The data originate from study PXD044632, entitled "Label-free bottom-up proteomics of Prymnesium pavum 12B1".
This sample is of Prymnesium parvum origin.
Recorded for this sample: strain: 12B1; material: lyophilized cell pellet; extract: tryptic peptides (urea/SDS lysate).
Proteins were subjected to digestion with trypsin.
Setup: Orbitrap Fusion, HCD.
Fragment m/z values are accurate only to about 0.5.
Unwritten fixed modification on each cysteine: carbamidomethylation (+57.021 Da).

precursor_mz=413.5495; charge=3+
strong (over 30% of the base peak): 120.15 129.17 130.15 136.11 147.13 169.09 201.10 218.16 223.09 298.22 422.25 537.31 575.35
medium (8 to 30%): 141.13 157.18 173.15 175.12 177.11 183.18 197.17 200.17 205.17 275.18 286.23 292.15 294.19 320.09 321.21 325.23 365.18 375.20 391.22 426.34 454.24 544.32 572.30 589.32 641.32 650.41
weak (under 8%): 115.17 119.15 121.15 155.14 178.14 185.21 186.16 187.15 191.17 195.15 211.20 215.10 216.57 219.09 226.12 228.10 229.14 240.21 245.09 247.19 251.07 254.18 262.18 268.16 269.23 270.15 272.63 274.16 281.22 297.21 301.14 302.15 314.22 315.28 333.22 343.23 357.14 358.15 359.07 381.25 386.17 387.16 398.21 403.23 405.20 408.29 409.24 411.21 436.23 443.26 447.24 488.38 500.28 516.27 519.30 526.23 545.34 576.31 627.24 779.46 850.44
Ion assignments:
120.15,imm. F
129.17,y1-H2O
136.11,imm. Y
147.13,y1
183.18,y3²⁺
200.17,y2-H2O
201.10,y2-NH3
218.16,y2
274.16,b2-H2O
275.18,b2-NH3
286.23,b5-H2O²⁺
292.15,b2
365.18,y3
422.25,y4
443.26,b4-NH3
537.31,y5
572.30,b5-NH3
589.32,b5
650.41,y6
779.46,y7
850.44,y8
Best hit: YKPAEIDGFAK
Reliability: near certain, 99%
Calculated monoisotopic mass: 1237.6343 Da; Explained intensity: 47%; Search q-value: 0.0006; Organism: Prymnesium parvum; Precursor neutral mass: 1237.627 Da; Stretches of unproven order: Y1-K2